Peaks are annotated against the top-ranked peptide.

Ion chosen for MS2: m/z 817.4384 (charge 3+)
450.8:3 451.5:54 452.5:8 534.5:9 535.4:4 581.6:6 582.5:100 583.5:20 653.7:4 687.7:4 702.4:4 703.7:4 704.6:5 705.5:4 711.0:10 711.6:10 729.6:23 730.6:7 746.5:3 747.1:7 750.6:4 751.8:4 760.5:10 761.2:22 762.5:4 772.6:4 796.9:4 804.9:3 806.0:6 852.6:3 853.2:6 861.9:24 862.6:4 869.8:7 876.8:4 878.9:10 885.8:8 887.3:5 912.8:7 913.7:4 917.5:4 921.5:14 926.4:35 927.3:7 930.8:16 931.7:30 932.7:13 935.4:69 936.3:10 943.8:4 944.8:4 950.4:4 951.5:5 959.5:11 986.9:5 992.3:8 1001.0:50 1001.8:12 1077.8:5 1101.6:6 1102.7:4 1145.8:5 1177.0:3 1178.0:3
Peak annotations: y1 451.5, y2 582.5, y3 729.6, y5 931.7, y7 1145.8, y9++ 687.7, y10++ 761.2, y14++ 959.5, b5 534.5, b9 930.8, b10 1077.8, b12++ 653.7, b13++ 711.0, b16++ 861.9, b17++ 935.4, b18++ 1001.0, b17-H2O++ 926.4, b7 or b14++ 760.5, y1 isotope 452.5, b5 isotope 535.4, y2 isotope 583.5, y3 isotope 730.6, y5 isotope 932.7
Interpretation: LHLGIPEAVFVEDVDSFMK[+304.2071] (prob. 99%)
PTMs: a TMTpro tag on K19
Backbone bonds with an ion: 9 of 18
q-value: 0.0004
Taxon: Homo sapiens
Residues the ladder does not order: L1-I5, P6-V9, V11-E12, D15-S16

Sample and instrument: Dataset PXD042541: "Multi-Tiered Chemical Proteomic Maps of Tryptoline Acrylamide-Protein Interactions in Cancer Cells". Sample organism: Homo sapiens. The sample: strain: Ramos; material: cells. Cleavage enzyme: trypsin. Fragmentation technique: CID. Low-resolution MS/MS; allow 0.5 m/z on fragment masses.